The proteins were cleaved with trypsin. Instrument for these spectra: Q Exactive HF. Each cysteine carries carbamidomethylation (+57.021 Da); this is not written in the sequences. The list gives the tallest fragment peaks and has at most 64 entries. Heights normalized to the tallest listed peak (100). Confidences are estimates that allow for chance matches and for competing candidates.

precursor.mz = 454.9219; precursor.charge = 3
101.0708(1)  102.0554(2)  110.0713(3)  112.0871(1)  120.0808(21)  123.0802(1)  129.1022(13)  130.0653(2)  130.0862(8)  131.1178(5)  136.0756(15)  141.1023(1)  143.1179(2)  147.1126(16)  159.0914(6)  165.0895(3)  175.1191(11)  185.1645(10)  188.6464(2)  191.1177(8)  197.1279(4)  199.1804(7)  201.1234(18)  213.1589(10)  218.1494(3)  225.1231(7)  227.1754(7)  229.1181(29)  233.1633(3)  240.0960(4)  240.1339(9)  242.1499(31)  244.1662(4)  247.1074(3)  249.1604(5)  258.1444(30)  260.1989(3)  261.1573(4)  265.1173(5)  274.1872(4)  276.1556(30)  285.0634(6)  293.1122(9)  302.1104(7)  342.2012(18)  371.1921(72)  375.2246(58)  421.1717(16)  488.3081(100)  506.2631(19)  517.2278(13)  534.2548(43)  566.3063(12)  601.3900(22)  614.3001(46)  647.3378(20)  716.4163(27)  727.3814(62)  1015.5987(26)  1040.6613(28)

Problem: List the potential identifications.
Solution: {"LQEYIDILVEK": "99%"}

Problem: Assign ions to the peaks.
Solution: y4 = 488.31, b3 = 371.19, y3 = 375.22, b4 = 534.25, b2 = 242.15, y2-H2O = 258.14, y2 = 276.16, ID internal = 229.12, y6 = 716.42, y5 = 601.39, b5 = 647.34, a4 = 506.26, ID-CO internal = 201.12, IDI internal = 342.20, QEY internal = 421.17, y1 = 147.11, Imm-Y = 136.08, y1-H2O = 129.10, b4-NH3 = 517.23, LV-CO internal = 185.16, LV internal = 213.16, EY internal = 293.11, y1-NH3 = 130.09, IL-CO internal = 199.18, IL internal = 227.18, b2-NH3 = 225.12, EY-CO internal = 265.12, Imm-E = 102.06, Imm-Q = 101.07

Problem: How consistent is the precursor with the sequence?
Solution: Calculation gives m/z 454.9220, hence an error of -0.3 ppm.

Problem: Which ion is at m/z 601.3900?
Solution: At m/z 601.3900: y5, corresponding to the last 5 residues (ILVEK), charge 1+.

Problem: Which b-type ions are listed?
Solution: b2, b3, b4 and b5.

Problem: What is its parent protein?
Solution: Phosphate acetyltransferase (PPAR00522_LOCUS16379, A0A7S0VCB8, Polytomella parva), residues 329 to 339.